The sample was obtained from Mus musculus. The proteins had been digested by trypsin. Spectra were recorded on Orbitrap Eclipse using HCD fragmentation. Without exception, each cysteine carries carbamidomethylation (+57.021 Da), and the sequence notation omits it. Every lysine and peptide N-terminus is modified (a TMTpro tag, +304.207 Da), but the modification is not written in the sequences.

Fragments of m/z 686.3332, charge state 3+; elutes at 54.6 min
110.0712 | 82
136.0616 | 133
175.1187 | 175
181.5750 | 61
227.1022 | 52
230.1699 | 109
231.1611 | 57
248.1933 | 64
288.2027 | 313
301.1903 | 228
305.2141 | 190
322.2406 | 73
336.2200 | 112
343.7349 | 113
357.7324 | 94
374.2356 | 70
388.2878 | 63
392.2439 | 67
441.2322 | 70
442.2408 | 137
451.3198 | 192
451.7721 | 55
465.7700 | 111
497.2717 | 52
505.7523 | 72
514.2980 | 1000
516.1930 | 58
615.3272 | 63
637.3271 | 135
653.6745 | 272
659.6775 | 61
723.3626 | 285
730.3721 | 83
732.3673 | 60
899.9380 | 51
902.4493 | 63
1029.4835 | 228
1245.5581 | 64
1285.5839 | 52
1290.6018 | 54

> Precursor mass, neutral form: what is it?
Subtract 1.00728 from the m/z and multiply the result by 3: 2055.978 Da.

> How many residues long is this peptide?
Peptide length = 15 residues.

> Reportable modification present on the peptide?
Yes, it carries phosphorylation on S3.

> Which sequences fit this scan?
RAS[+79.9663]ISEPSDTDPELR 0.99

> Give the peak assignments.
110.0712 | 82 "?"
136.0616 | 133 "?"
175.1187 | 175 "y1"
181.5750 | 61 "?"
227.1022 | 52 "internal EP"
230.1699 | 109 "?"
231.1611 | 57 "b1(2+)"
248.1933 | 64 "?"
288.2027 | 313 "y2"
301.1903 | 228 "b3-98(2+)"
305.2141 | 190 "whole tag"
322.2406 | 73 "?"
336.2200 | 112 "?"
343.7349 | 113 "?"
357.7324 | 94 "b4-98(2+)"
374.2356 | 70 "?"
388.2878 | 63 "?"
392.2439 | 67 "?"
441.2322 | 70 "b5-18(2+)"
442.2408 | 137 "?"
451.3198 | 192 "?"
451.7721 | 55 "?"
465.7700 | 111 "b6-98(2+)"
497.2717 | 52 "y4-17"
505.7523 | 72 "b6-18(2+)"
514.2980 | 1000 "y4"
516.1930 | 58 "internal PSDTD"
615.3272 | 63 "b9-98(2+)"
637.3271 | 135 "?"
653.6745 | 272 "p-98(3+)"
659.6775 | 61 "?"
723.3626 | 285 "b11-98(2+)"
730.3721 | 83 "y6"
732.3673 | 60 "?"
899.9380 | 51 "?"
902.4493 | 63 "?"
1029.4835 | 228 "y9"
1245.5581 | 64 "y11"
1285.5839 | 52 "?"
1290.6018 | 54 "?"

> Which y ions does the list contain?
y1, y2, y4, y6, y9 and y11.

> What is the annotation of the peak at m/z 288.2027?
m/z 288.2027 represents y2, namely the last 2 residues (LR), charge 1+.

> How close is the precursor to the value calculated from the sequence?
The mass error is -1.0 ppm, as the calculated m/z is 686.3339.